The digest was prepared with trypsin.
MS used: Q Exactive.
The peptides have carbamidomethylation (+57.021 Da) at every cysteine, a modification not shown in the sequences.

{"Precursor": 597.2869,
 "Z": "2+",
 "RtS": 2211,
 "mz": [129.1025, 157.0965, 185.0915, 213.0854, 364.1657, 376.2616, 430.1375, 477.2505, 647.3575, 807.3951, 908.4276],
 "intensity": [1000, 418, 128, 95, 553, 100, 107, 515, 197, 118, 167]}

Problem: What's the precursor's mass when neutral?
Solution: With 1.00728 as the proton mass, (m/z − 1.00728) × 2 = 1192.559 Da.

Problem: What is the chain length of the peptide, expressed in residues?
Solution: It has 11 residues.

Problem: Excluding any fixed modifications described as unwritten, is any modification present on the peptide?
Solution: No, none to report.

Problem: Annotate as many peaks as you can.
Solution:
ion	m/z
y3+ +CGK	364.17
y4+ +L	477.25
y6+ +GI	647.36
y7+ +C	807.40
y8+ +T	908.43
b2+ +GV	157.10
a2+	129.10

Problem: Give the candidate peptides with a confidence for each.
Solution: GVETCGILCGK (99%)

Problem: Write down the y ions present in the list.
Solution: y3, y4, y6, y7 and y8.